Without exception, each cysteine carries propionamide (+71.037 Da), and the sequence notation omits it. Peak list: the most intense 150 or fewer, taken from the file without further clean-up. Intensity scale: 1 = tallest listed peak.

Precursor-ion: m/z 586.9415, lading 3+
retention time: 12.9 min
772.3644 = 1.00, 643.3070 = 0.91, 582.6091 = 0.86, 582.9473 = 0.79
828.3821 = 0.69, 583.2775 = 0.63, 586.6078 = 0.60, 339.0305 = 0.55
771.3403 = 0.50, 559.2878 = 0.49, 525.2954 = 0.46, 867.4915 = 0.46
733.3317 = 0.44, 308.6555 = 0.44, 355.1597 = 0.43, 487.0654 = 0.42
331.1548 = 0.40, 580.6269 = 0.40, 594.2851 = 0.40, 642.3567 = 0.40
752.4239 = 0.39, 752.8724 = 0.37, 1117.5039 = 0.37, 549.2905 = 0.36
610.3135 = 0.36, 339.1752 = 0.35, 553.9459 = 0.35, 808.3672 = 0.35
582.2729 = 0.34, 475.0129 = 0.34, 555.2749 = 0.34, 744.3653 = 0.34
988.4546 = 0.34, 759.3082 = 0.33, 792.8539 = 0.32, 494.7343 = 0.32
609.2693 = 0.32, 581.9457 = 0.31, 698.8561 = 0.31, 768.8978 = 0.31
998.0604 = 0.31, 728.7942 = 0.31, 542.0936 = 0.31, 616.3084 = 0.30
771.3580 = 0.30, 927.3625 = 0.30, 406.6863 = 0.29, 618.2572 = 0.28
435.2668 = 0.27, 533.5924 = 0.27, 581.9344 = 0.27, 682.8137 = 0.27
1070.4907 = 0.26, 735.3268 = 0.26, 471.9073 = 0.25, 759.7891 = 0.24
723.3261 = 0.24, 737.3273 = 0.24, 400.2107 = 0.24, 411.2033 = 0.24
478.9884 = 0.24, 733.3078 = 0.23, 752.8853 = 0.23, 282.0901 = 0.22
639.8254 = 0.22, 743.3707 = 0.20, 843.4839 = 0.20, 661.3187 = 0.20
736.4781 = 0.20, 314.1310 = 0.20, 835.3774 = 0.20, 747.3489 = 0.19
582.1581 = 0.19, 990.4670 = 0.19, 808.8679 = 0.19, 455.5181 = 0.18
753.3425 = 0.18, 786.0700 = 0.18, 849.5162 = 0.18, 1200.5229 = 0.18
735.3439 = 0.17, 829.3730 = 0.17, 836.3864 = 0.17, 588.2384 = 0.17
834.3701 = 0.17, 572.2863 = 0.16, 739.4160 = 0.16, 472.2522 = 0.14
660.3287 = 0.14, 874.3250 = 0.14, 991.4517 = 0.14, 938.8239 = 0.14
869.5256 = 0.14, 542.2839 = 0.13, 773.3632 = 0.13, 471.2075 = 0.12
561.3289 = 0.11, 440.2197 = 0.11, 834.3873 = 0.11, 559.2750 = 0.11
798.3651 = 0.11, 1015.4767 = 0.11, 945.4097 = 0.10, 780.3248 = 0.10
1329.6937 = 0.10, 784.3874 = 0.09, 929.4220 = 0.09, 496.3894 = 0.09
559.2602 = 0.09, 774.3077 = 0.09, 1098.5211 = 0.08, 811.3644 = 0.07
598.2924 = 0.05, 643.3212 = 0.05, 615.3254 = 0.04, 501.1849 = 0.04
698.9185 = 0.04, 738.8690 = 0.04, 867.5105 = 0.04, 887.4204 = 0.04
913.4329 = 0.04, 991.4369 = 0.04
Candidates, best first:
1) CRPNTQGPTCSEPAR: very strong, 99%
Molecular formula: C69H115N25O25S2
Precursor error: +5.1 ppm
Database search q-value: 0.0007
Observed mass: 1757.803 Da
Stretches of unproven order: C1-R2, P3-T5, E12-A14
Annotation: 314.1310 is b2-NH3, 331.1548 is b2, 400.2107 is a3, 472.2522 is y4, 494.7343 is y9 2+, 559.2878 is y5, 643.3070 is b5, 733.3317 is y6, 753.3425 is b6-H2O, 771.3580 is b6, 792.8539 is b14 2+, 811.3644 is b7-NH3, 828.3821 is b7, 834.3701 is y7, 913.4329 is y8-H2O, 988.4546 is y9, 1098.5211 is y10-H2O, 1200.5229 is b10

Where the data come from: The sample was taken from Homo sapiens. The sample: material: cerebral cortex; clinical group: Alzheimer disease; extract: sarkosyl-insoluble fraction. Cleavage enzyme: trypsin. Recorded on timsTOF Pro.